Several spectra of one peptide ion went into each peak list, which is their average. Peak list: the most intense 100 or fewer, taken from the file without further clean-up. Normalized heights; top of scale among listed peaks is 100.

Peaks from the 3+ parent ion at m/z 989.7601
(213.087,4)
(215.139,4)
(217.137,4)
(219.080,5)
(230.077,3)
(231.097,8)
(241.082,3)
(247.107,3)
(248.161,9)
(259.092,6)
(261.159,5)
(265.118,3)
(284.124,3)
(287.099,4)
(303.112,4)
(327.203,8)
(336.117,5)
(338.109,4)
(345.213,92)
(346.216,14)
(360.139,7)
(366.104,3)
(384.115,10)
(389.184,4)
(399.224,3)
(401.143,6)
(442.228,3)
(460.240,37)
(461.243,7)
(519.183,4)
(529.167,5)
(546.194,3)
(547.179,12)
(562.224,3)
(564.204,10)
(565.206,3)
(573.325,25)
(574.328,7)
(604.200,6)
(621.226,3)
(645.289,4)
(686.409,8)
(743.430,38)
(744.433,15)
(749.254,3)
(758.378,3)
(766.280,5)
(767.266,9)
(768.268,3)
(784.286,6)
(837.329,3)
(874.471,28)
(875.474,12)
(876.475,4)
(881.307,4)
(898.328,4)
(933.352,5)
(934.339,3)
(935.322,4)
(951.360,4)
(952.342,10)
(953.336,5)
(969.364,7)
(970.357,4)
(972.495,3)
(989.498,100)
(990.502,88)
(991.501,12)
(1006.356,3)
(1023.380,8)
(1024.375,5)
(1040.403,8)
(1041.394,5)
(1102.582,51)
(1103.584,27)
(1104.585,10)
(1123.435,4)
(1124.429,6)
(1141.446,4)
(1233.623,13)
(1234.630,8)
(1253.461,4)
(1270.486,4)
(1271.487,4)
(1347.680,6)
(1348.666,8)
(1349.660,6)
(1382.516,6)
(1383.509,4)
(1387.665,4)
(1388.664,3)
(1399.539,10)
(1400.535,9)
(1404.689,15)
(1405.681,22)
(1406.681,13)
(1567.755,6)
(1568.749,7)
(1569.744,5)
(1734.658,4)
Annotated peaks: 248.161 is y2 | 345.213 is y3 | 460.240 is y4 | 573.325 is y5 | 686.409 is y6 | 743.430 is y7 | 874.471 is y8 | 1102.582 is y10 | 1233.623 is y11 | 1405.681 is y13 | 230.077 is b3 | 287.099 is b4 | 401.143 is b5 | 564.204 is b6 | 621.226 is b7 | 784.286 is b8 | 898.328 is b9 | 969.364 is b10 | 1040.403 is b11 | 1141.446 is b12 | 1270.486 is b13 | 1399.539 is b14 | 1734.658 is b17 | 327.203 is y3-H2O | 442.228 is y4-H2O | 1387.665 is y13-H2O | 384.115 is b5-NH3 | 546.194 is b6-H2O | 547.179 is b6-NH3 | 604.200 is b7-NH3 | 766.280 is b8-H2O | 767.266 is b8-NH3 | 881.307 is b9-NH3 | 951.360 is b10-H2O | 952.342 is b10-NH3 | 1023.380 is b11-NH3 | 1123.435 is b12-H2O | 1124.429 is b12-NH3 | 1253.461 is b13-NH3 | 1382.516 is b14-NH3 | 213.087 is internal-DP | 231.097 is internal-TE | 241.082 is internal-EE-H2O | 259.092 is internal-EE | 336.117 is internal-YGN(deam) | 360.139 is internal-TEE | 399.224 is internal-GILD | 346.216 is y3 isotope | 461.243 is y4 isotope | 565.206 is b6 isotope | 574.328 is y5 isotope | 744.433 is y7 isotope | 768.268 is b8-NH3 isotope | 875.474 is y8 isotope | 876.475 is y8 2nd isotope | 953.336 is b10-NH3 isotope | 970.357 is b10 isotope | 1024.375 is b11-NH3 isotope | 1041.394 is b11 isotope | 1103.584 is y10 isotope | 1104.585 is y10 2nd isotope | 1234.630 is y11 isotope | 1271.487 is b13 isotope | 1383.509 is b14-NH3 isotope | 1388.664 is y13-H2O isotope | 1400.535 is b14 isotope | 1406.681 is y13 isotope
Likeliest peptide: GGDGNYGYNAATEEYGN(deam)MIDMGILDPTK (confidence 99%)
Cleavages seen: 22 of 27; Order not shown by the fragments: G1-D3, G16-N17, I19-D20, T27-K28

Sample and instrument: Sample: Escherichia coli. The peptide ions were fragmented by HCD.